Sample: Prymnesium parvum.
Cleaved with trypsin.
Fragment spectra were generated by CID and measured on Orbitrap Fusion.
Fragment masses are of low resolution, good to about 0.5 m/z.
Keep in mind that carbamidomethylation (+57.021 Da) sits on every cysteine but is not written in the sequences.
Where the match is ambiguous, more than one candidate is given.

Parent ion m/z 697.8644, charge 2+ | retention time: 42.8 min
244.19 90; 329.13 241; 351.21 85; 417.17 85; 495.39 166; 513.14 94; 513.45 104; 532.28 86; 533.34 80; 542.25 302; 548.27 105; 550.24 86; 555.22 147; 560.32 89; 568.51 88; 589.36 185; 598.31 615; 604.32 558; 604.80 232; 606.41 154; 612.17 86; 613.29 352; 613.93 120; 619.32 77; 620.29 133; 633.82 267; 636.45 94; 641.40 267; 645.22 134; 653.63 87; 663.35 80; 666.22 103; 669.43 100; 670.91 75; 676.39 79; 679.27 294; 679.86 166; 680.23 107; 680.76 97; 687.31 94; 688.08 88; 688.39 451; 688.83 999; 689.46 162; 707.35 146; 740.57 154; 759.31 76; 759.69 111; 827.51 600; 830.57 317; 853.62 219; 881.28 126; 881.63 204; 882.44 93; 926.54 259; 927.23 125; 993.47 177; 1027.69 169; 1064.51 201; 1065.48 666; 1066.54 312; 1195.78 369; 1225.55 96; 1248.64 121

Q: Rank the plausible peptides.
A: QTTAYAAQQAITK
P(correct): 99%

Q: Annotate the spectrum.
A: 688.83 is parent-H2O(2+), 688.39 is y6, 830.57 is y8, 633.82 is y12(2+), 1064.51 is y10, 993.47 is y9, 707.35 is b7, 1248.64 is b12, 548.27 is b5-NH3, 636.45 is b6, 560.32 is y5, 619.32 is b6-NH3, 759.31 is y7

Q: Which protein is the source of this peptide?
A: Uncharacterized protein (AB1Y20_022305, A0AB34JHJ0), residues 40 to 52.